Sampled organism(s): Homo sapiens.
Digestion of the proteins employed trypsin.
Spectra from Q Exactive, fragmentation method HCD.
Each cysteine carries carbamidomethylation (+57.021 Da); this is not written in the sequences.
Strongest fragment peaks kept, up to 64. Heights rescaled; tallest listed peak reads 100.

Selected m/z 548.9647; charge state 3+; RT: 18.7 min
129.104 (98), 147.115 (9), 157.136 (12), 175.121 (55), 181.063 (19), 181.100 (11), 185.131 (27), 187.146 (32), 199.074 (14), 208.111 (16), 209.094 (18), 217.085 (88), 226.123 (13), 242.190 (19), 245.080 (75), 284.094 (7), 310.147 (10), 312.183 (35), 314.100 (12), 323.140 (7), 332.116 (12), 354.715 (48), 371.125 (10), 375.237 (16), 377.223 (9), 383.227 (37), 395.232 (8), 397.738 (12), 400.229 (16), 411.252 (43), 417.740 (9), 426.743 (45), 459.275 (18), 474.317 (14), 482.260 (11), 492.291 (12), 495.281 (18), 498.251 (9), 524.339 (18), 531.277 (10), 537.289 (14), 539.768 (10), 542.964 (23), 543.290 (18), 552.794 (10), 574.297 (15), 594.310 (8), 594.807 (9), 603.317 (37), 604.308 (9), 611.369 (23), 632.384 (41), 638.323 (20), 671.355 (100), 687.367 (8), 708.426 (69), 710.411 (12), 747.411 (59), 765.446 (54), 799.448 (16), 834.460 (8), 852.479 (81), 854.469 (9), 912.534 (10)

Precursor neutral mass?
Subtract 1.00728 from the m/z and multiply the result by 3: 1643.872 Da.

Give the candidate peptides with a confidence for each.
QPTITDNKDGTVTVR [secure, 99%]

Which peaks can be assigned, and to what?
| m/z | ion |
|---|---|
| 175.121 | y1 |
| 375.237 | y3 |
| 474.317 | y4 |
| 632.384 | y6 |
| 747.411 | y7 |
| 495.281 | y9^2 |
| 552.794 | y10^2 |
| 603.317 | y11^2 |
| 226.123 | b2 |
| 594.310 | y11-18^2 |
| 594.807 | y11-17^2 |
| 208.111 | b2-18 |
| 209.094 | b2-17 |
| 310.147 | b3-17 |
| 638.323 | b6-18 |
| 498.251 | b9-18^2 |
| 542.964 | parent-18^3 |
| 543.290 | parent-17^3 |

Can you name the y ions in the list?
y1, y3, y4, y6, y7, y9, y10 and y11.

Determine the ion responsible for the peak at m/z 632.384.
The m/z 632.384 peak is y6, meaning the last 6 residues (GTVTVR), charge 1+.

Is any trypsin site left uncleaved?
Cleavage did not occur after K8; the total is 1.

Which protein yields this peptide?
Filamin-A (FLNA, P21333), residues 1817 to 1831.